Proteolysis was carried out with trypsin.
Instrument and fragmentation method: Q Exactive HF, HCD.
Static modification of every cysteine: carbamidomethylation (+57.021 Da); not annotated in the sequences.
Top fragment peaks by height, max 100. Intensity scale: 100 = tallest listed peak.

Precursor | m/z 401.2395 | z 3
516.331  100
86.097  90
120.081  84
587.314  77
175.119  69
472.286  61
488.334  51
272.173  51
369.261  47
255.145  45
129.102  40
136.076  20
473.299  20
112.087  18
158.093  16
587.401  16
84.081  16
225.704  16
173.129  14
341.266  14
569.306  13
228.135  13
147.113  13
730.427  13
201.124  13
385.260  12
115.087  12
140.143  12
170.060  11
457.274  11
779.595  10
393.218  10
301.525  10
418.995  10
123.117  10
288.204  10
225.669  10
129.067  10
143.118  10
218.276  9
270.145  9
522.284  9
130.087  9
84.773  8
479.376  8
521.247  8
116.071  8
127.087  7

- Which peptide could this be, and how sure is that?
  RVLFVDSLPR
Assignment confidence: confident, 99%

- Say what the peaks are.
  b4+ 516.331; immonium L/I 86.097; b2-NH3++ 120.081; y5+ 587.314; y1+ 175.119; y4+ 472.286; a4+ 488.334; y2+ 272.173; b3+ 369.261; y2-NH3+ 255.145; immonium R-NH3 112.087; y1-NH3+ 158.093; int(SL-CO) 173.129; a3+ 341.266; y5-H2O+ 569.306; y4-NH3++ 228.135; b6+ 730.427; int(SL) 201.124; y3+ 385.260

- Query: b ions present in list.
  b3, b4 and b6.